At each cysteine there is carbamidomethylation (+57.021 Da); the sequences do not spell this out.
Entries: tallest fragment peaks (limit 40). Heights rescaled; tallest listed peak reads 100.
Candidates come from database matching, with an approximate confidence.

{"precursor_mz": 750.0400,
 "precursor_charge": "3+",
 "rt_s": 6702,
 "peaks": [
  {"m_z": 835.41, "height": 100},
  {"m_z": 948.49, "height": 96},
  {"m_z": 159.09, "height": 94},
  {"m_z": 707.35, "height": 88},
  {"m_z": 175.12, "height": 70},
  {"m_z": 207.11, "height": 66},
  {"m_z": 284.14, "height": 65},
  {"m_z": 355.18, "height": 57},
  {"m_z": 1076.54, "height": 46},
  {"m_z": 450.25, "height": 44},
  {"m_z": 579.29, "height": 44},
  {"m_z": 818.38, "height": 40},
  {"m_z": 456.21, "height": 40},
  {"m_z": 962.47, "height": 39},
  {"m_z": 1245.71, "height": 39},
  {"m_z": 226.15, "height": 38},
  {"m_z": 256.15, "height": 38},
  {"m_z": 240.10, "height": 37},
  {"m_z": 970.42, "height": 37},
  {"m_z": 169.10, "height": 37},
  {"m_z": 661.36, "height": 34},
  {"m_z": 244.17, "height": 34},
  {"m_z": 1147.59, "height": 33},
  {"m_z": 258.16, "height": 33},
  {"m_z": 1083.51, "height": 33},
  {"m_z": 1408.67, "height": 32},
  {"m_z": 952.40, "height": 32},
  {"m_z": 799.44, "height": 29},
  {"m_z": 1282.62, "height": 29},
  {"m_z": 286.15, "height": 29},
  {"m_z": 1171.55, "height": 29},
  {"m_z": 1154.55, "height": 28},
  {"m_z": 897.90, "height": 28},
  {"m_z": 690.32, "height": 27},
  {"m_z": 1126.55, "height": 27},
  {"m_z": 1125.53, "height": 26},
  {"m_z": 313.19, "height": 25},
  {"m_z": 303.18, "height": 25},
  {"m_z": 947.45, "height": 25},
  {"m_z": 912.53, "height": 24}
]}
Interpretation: QSEQQRETLAQLQQEFQR isolated at M+1
Estimated probability: 0.25
Lower-ranked matches: QSEQ[+0.9840]QRETLAQLQQEFQR - 0.20; QSEQQ[+0.9840]RETLAQLQQEFQR - 0.20; Q[+0.9840]SEQQRETLAQLQQEFQR - 0.20
Measured neutral mass: 2247.098 Da (M+1 peak)
Marked peaks for the leading candidate: y6 835.41, y7 948.49, y5 707.35, y1 175.12, y8 1076.54, y3 450.25, y4 579.29, y6-NH3 818.38, b8-NH3 970.42, y9 1147.59, b9-NH3 1083.51, b11-NH3 1282.62, y2-NH3 286.15, b10-NH3 1154.55, y5-NH3 690.32, LAQ internal 313.19, y2 303.18

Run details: The sample material stems from Homo sapiens. Experimental condition: material: colon mucosa biopsy (sigmoid); clinical group: ulcerative colitis (non-inflamed tissue); method: nanoLC C18, Q Exactive Plus, positive DDA, label-free. Protein cleavage by trypsin. Ions fragmented via HCD.